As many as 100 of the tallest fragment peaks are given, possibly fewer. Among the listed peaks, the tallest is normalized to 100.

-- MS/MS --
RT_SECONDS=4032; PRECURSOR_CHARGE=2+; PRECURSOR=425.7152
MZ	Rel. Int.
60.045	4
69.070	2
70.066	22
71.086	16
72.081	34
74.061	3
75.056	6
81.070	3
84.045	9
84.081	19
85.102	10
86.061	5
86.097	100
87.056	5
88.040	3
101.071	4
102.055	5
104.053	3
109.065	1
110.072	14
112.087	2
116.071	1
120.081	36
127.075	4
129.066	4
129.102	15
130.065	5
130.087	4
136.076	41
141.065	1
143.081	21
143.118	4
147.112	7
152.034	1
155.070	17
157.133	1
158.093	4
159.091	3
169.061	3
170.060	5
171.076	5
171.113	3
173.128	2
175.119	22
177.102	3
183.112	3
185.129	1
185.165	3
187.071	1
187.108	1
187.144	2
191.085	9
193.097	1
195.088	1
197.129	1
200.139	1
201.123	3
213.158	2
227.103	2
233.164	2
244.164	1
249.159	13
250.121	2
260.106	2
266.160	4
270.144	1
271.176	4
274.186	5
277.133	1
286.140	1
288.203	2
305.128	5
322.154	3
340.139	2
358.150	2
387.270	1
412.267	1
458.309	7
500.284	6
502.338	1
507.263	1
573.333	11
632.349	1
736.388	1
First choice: unassigned
Observed mass: 849.416 Da

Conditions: Organism of origin: Homo sapiens. Sample conditions: material: cartilage tissue; clinical group: osteoarthritis; extract: tryptic peptide digest. Proteolysis: trypsin. Spectra were recorded on Q Exactive using HCD fragmentation.